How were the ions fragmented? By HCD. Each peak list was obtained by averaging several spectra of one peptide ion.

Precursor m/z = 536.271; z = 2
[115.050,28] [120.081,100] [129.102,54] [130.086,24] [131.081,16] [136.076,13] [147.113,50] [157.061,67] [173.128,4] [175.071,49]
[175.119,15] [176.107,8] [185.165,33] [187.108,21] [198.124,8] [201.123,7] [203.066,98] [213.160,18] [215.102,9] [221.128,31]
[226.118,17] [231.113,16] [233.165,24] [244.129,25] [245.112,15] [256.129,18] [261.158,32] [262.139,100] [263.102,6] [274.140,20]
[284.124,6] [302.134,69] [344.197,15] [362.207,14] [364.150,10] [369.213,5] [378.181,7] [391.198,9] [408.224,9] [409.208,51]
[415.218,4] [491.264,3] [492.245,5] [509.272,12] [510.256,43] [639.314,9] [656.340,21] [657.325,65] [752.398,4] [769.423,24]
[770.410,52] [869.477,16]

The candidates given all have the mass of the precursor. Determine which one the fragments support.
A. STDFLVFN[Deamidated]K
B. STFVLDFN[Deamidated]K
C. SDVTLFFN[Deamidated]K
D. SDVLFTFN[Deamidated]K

D

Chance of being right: 0.99
Ions assigned: 147.113 = y1 | 262.139 = y2 | 409.208 = y3 | 510.256 = y4 | 657.325 = y5 | 770.410 = y6 | 869.477 = y7 | 203.066 = b2 | 302.134 = b3 | 415.218 = b4 | 129.102 = y1-H2O | 130.086 = y1-NH3 | 244.129 = y2-H2O | 245.112 = y2-NH3 | 391.198 = y3-H2O | 492.245 = y4-H2O | 639.314 = y5-H2O | 752.398 = y6-H2O | 284.124 = b3-H2O | 175.071 = a2 | 274.140 = a3 | 185.165 = internal VL-CO | 187.108 = internal DV-CO | 213.160 = internal VL | 215.102 = internal DV | 233.165 = internal LF-CO | 261.158 = internal LF | 263.102 = internal FN[Deamidated] | 344.197 = internal LFT-H2O | 362.207 = internal LFT | 364.150 = internal TFN[Deamidated] | 509.272 = internal LFTF | 120.081 = F immonium